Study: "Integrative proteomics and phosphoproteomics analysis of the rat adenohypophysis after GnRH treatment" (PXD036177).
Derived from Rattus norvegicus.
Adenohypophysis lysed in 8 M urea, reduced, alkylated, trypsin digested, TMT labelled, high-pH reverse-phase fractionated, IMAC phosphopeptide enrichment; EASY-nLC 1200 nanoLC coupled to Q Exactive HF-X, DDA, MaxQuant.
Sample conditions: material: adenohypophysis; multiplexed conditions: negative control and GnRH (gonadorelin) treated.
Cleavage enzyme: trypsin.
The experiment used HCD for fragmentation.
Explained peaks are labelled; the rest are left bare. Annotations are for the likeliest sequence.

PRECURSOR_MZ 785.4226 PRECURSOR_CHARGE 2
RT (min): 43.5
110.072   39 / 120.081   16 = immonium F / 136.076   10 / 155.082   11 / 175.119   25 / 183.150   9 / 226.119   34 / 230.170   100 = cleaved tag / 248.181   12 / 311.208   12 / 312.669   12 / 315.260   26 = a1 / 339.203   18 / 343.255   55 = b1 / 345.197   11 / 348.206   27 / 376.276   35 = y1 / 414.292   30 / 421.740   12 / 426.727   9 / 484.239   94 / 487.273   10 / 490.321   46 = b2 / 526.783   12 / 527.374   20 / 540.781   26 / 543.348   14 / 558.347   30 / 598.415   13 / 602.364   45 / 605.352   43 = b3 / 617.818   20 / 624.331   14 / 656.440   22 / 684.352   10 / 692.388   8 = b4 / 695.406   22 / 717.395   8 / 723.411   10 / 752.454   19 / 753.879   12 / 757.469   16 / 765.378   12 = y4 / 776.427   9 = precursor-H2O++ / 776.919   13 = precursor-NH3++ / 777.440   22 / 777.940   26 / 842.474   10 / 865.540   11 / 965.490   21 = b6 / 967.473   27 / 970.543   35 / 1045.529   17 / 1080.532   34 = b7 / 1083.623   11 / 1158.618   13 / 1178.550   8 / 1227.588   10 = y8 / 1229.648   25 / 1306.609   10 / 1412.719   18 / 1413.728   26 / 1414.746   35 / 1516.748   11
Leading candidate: [TMT6plex]-LFDSIC[Carbamidomethyl]N[Deamidated]NK[TMT6plex]
Estimated confidence: 0.75
Close rivals: [TMT6plex]-LFDSIC[Carbamidomethyl]NN[Deamidated]K[TMT6plex] 0.25
Measured neutral mass: 1568.831 Da